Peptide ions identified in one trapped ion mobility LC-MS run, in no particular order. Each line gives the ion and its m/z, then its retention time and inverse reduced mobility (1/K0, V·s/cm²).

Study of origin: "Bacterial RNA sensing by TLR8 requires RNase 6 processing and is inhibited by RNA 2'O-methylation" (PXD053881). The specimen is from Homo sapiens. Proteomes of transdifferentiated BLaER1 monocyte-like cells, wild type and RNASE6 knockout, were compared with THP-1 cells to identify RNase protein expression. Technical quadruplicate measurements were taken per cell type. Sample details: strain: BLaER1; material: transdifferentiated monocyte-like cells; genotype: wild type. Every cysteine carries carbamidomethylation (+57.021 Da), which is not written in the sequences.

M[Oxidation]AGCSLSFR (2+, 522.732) RT 24.4 min; 1/K0 = 0.836
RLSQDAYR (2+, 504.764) RT 6.8 min; 1/K0 = 0.847
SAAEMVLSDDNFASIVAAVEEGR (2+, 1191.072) RT 91.8 min; 1/K0 = 1.277
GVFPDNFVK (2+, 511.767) RT 57.2 min; 1/K0 = 0.837
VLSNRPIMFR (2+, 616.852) RT 32.7 min; 1/K0 = 0.948
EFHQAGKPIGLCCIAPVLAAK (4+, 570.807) RT 63.5 min; 1/K0 = 0.935
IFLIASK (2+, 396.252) RT 45.6 min; 1/K0 = 0.736
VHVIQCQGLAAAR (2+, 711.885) RT 22.4 min; 1/K0 = 0.984
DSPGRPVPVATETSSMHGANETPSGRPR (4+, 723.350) RT 22.6 min; 1/K0 = 0.949
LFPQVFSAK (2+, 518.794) RT 60.9 min; 1/K0 = 0.835
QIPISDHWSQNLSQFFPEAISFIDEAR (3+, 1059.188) RT 94.1 min; 1/K0 = 1.019
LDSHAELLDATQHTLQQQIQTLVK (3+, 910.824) RT 83.6 min; 1/K0 = 1.005
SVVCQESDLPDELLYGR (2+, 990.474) RT 74.8 min; 1/K0 = 1.116
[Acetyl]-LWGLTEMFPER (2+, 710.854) RT 91.4 min; 1/K0 = 0.975
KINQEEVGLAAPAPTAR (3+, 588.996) RT 30.6 min; 1/K0 = 0.933
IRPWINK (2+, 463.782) RT 17.3 min; 1/K0 = 0.821
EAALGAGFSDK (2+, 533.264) RT 26.2 min; 1/K0 = 0.857
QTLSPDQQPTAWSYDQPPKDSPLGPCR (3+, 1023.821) RT 61.3 min; 1/K0 = 1.043
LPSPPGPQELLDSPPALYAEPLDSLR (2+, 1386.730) RT 89.1 min; 1/K0 = 1.381
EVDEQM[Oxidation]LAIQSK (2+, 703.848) RT 43.6 min; 1/K0 = 0.974
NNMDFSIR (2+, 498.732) RT 37.3 min; 1/K0 = 0.823
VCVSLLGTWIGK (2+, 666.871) RT 80.6 min; 1/K0 = 0.955
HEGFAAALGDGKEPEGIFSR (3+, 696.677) RT 58.6 min; 1/K0 = 0.922
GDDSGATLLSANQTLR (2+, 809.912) RT 49.0 min; 1/K0 = 1.024
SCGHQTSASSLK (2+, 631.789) RT 2.9 min; 1/K0 = 0.911
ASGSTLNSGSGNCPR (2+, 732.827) RT 7.3 min; 1/K0 = 0.970
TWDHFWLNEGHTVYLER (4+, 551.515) RT 69.9 min; 1/K0 = 0.875
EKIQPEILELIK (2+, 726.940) RT 71.6 min; 1/K0 = 1.000
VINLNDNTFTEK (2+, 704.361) RT 46.4 min; 1/K0 = 1.004
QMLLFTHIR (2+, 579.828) RT 52.3 min; 1/K0 = 0.917
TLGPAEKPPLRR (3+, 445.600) RT 12.3 min; 1/K0 = 0.706
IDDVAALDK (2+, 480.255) RT 26.7 min; 1/K0 = 0.814
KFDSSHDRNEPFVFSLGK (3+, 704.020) RT 48.5 min; 1/K0 = 0.878
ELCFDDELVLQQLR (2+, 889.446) RT 84.0 min; 1/K0 = 1.105
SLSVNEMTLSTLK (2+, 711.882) RT 64.8 min; 1/K0 = 0.985
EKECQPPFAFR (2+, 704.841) RT 34.7 min; 1/K0 = 0.959
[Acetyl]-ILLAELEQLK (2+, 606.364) RT 92.6 min; 1/K0 = 0.943
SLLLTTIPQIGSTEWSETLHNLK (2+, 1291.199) RT 87.6 min; 1/K0 = 1.473
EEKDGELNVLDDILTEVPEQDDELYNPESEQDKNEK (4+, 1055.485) RT 86.5 min; 1/K0 = 0.971
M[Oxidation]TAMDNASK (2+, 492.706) RT 3.9 min; 1/K0 = 0.798